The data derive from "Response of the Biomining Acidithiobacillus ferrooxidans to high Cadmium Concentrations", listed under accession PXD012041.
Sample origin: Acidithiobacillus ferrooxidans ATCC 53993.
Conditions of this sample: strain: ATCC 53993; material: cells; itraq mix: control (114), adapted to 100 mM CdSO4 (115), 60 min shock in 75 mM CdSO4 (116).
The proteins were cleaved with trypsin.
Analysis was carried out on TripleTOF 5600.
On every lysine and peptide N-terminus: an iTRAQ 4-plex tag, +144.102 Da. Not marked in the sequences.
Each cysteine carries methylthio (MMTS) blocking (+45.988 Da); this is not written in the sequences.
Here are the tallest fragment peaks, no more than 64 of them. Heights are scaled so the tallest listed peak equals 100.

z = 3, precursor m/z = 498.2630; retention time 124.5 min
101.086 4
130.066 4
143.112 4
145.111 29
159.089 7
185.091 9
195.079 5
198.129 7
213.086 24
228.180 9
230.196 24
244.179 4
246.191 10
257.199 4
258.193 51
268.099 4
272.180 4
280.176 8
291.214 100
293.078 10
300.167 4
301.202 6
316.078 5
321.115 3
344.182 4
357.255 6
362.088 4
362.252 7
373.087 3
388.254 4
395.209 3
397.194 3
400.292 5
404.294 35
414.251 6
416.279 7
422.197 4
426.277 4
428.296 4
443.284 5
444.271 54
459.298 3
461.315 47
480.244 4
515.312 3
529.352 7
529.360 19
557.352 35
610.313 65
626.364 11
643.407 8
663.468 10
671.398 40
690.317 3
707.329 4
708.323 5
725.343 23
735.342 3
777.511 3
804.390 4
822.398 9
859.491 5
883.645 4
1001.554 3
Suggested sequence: LWINPDCGLK
Certainty: firm
PTMs: only the fixed ones
Formula: C62[13C]6H109N15[15N]2O16S2
Calculated mass: 1491.7822 Da
Error: -10.0 ppm
Backbone bonds with an ion: 9 of 9
Protein: 5-methyltetrahydropteroyltriglutamate--homocysteine methyltransferase (metE, B5ELU7)
Protein positions: 749-758
Neutral mass: 1491.767 Da
Residues the ladder does not order: none
Peak labels: 145.111 tag ion | 159.089 imm. W | 185.091 internal PD-CO | 213.086 internal PD | 230.196 a1 | 258.193 b1 | 291.214 y1 | 300.167 internal WI | 404.294 y2 | 416.279 a2 | 444.271 b2 | 461.315 y3 | 529.360 a3 | 557.352 b3 | 610.313 y4 | 643.407 a4 | 671.398 b4 | 707.329 y5-H2O | 708.323 y5-NH3 | 725.343 y5 | 804.390 y6-H2O | 822.398 y6